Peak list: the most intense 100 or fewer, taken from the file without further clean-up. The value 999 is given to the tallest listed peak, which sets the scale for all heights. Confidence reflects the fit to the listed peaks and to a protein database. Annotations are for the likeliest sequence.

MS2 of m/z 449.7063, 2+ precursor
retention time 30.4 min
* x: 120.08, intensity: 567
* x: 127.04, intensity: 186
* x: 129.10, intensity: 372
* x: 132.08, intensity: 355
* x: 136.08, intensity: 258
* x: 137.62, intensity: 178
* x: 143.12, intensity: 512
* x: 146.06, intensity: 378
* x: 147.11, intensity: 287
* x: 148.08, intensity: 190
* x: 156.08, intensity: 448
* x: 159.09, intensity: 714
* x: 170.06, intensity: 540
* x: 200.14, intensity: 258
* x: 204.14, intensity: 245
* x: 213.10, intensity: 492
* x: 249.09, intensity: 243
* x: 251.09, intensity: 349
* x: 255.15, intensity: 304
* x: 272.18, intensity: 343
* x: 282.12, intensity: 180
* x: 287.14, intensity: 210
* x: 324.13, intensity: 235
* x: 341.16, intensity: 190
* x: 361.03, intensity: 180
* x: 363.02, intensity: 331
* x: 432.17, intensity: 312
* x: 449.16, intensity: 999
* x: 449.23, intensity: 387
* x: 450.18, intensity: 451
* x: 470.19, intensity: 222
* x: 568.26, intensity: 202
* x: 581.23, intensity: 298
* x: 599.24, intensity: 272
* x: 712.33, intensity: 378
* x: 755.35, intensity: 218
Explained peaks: 156.08 -> y1, 213.10 -> y2, 341.16 -> y3, 470.19 -> y4, 599.24 -> y5, 712.33 -> y6, 324.13 -> y3-NH3, 581.23 -> y5-H2O, 272.18 -> a2, 159.09 -> immonium W
Best hit: WLEEQGH
Estimated probability: 0.99
Modified residues: none
Precursor error: -0.0 ppm
Matched intensity: 29%
Bond coverage: 6 of 6
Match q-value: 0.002
Protein: Formate dehydrogenase (AO090701000046, Q2U9F8)
Residues: 29-35
Taxon: Aspergillus oryzae
Peptide ends: one end was not made by the enzyme
Order not shown by the fragments: none

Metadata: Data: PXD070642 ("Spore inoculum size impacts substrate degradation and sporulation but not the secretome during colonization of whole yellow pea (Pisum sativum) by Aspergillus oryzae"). Species listed for the study: Lathyrus oleraceus and Aspergillus oryzae RIB40. Peptides were generated by digestion with trypsin. Instrument: Orbitrap Exploris 480.